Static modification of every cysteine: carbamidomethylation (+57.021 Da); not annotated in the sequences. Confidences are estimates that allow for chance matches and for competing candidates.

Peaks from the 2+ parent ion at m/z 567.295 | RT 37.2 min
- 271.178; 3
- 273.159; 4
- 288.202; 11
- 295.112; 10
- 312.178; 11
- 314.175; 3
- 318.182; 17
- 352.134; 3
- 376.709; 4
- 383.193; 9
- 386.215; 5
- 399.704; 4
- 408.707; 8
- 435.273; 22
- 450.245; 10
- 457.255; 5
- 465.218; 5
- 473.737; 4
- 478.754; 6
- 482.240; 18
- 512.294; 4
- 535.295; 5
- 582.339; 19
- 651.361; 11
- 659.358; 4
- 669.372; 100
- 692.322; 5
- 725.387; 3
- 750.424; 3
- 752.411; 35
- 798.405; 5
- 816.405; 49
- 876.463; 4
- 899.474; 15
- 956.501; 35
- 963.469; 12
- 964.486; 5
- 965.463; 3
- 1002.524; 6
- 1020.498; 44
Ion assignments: 288.20 is y2 +IR | 435.27 is y3 +F | 582.34 is y4 +F | 669.37 is y5 +S | 816.41 is y6 +M(+15.99) | 408.71 is y6(2+) | 963.47 is y7 +F | 482.24 is y7(2+) | 1020.50 is y8 +G | 318.18 is b3 +LGF | 465.22 is b4 +M(+15.99) | 271.18 is y2-NH3 | 651.36 is y5-H2O | 752.41 is y6-CH4SO | 798.41 is y6-H2O | 376.71 is y6-CH4SO(2+) | 399.70 is y6-H2O(2+) | 899.47 is y7-CH4SO | 450.25 is y7-CH4SO(2+) | 956.50 is y8-CH4SO | 535.30 is p-CH4SO(2+) | 295.11 is int. FM(+15.99) | 352.13 is int. GFM(+15.99)
Rank 1: LGFM(+15.99)SFFIR
ID confidence: near certain, 99%
Molecular formula: C55H80N12O12S; Theoretical neutral mass: 1132.5739 Da; Share of listed intensity explained: 84%; Measured neutral mass: 1132.575 Da; Stretches of unproven order: I8-R9

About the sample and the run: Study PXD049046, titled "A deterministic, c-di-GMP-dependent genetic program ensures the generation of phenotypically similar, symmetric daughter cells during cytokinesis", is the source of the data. The sample originates from Myxococcus xanthus. Recorded for this sample: material: cells; treatment: biotin 100 µM and cephalexin 35 µg/ml; time: 4 h; medium: 1% CTT liquid medium; extract: streptavidin enrichment of biotinylated proteins, on-bead tryptic digest. Protease used: trypsin. How were the spectra acquired? On Orbitrap Exploris 480, using HCD.